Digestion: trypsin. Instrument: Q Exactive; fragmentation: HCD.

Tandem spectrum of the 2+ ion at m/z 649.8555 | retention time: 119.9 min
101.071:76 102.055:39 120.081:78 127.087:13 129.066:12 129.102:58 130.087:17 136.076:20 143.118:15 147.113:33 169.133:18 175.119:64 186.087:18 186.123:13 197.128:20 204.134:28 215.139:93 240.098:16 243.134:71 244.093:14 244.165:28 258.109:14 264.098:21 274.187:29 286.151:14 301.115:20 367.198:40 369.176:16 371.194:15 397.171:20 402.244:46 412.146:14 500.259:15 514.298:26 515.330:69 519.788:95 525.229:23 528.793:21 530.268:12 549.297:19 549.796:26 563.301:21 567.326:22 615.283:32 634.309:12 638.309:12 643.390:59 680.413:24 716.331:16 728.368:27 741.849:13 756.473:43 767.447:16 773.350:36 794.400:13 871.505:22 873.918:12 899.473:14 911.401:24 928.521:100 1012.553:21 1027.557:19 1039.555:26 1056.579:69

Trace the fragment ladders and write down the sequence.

The neutral mass calculated from the precursor m/z 649.8555 and charge 2+ is 1297.696 Da.

The y ladder begins at 19.018 (water plus a proton) and is read from the C-terminus:
y1 175.119: +156.101 = R
y2 274.187: +99.068 = V
y3 402.244: +128.057 = Q
y4 515.330: +113.086 = L/I
y5 643.390: +128.060 = Q
y6 756.473: +113.083 = L/I
y7 871.505: +115.032 = D
y8 928.521: +57.016 = G
y9 1056.579: +128.058 = Q
Spacing between the final y ion and MH+: 242.12 = maybe E + L/I, or K + N; order not shown

b series from the N-terminal end, starting value H+ (1.007):
b2 243.134: +242.127 = maybe E + L/I, or K + N; order not shown
b3 371.194: +128.060 = Q

Putting the steps together: <gap 242.127>QGDLQLQVR. This is not a full sequence. L is written for L/I.

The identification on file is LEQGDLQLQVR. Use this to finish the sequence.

LE accounts for the 242.127 gap (calc. 242.127).
Peptide mass: 1297.699 Da (calculated).

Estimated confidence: 99%
Fragment matches:
Imm-Q: 101.071
Imm-E: 102.055
y1: 175.119
int. QG: 186.087
a2: 215.139
int. EQ-H2O: 240.098
b2: 243.134
int. EQ: 258.109
y2: 274.187
int. QGD: 301.115
b3: 371.194
y3: 402.244
y4: 515.330
y9-H2O++: 519.788
b5-H2O: 525.229
y9++: 528.793
b6-H2O: 638.309
y5: 643.390
y6: 756.473
y7: 871.505
y8: 928.521
y9-NH3: 1039.555
y9: 1056.579